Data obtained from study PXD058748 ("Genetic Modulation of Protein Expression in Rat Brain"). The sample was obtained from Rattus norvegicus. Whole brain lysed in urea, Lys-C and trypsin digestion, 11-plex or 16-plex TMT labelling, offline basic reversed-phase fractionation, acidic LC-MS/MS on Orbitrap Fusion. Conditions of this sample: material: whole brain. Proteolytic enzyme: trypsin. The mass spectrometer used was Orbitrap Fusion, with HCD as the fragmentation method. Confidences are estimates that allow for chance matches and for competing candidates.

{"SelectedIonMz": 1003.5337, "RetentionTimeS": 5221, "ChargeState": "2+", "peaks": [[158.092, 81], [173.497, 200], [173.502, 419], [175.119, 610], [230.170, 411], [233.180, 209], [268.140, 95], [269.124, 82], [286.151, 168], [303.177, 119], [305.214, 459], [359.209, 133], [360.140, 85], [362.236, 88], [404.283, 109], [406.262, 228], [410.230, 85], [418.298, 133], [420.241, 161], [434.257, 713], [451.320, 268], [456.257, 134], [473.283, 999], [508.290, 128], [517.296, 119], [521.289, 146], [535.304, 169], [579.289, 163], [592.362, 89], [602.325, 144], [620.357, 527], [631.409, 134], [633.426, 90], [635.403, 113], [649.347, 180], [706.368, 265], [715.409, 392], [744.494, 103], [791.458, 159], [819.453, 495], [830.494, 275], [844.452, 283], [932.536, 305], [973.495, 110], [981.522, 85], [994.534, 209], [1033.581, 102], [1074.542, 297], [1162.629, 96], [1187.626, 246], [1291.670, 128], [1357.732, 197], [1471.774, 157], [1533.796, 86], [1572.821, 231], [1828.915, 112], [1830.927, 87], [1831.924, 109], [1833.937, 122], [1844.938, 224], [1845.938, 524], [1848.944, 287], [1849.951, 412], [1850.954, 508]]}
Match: [TMTpro]-ETNGLLTEELEGLQR
Assignment confidence: 90%
Other possibilities: none
Mods: a TMTpro tag on the N-terminus
Theoretical neutral mass: 2005.0652 Da
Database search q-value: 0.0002
What each peak is:
473.283 → y4+
434.257 → b1+
175.119 → y1+
819.453 → b5+
305.214 → intact tag
715.409 → y6+
932.536 → b6+
1074.542 → y9+
844.452 → y7+
706.368 → b4+
1187.626 → y10+
1572.821 → y14+
406.262 → a1+
994.534 → p-H2O++
1357.732 → y12+
649.347 → b3+
535.304 → b2+
286.151 → y2-NH3+
791.458 → a5+
1471.774 → y13+
602.325 → y5+
456.257 → y4-NH3+
1291.670 → b9+
303.177 → y2+
517.296 → b2-H2O+
973.495 → y8+
1033.581 → b7+
1162.629 → b8+
1533.796 → b11+
360.140 → int. TEE
158.092 → y1-NH3+